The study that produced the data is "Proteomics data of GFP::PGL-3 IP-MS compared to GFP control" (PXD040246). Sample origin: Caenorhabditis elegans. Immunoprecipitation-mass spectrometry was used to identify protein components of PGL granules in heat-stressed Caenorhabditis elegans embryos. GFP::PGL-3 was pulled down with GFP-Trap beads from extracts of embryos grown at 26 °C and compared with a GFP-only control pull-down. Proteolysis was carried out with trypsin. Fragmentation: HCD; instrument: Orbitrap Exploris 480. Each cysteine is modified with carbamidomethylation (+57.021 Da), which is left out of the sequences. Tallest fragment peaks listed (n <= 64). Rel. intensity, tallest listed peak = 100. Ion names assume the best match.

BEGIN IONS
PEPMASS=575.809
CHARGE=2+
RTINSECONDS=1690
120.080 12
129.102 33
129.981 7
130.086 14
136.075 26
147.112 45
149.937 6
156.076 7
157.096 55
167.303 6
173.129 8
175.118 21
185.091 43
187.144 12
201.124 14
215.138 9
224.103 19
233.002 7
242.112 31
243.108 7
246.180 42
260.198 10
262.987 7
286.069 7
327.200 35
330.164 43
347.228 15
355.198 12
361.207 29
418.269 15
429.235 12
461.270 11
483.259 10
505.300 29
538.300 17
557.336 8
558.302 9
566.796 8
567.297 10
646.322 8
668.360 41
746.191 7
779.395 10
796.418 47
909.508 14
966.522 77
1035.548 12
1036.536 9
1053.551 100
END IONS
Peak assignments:
129.102  y1-18
130.086  y1-17
136.075  immonium Y
147.112  y1
157.096  a2
173.129  int. SL-28
185.091  b2
201.124  int. SL
224.103  b3-18
242.112  b3
260.198  y2
327.200  a4
347.228  y3
355.198  b4
418.269  y4
483.259  b5
505.300  y5
566.796  prec-18^2+
567.297  prec-17^2+
646.322  b6
668.360  y6
779.395  y7-17
796.418  y7
909.508  y8
966.522  y9
1035.548  y10-18
1036.536  y10-17
1053.551  y10
Candidate peptides: {"PSGLQYSASLK": "99%"}
Mods: none; Calculated mass: 1149.6030 Da; Intensity explained: 72%; Bond coverage: 10 of 10; Protein match: Probable endochitinase (cht-1, Q11174); Residues: 512-522; Taxon: Caenorhabditis elegans; Precursor neutral mass: 1149.603 Da; Specificity: one end was not made by the enzyme; Order taken from the database: none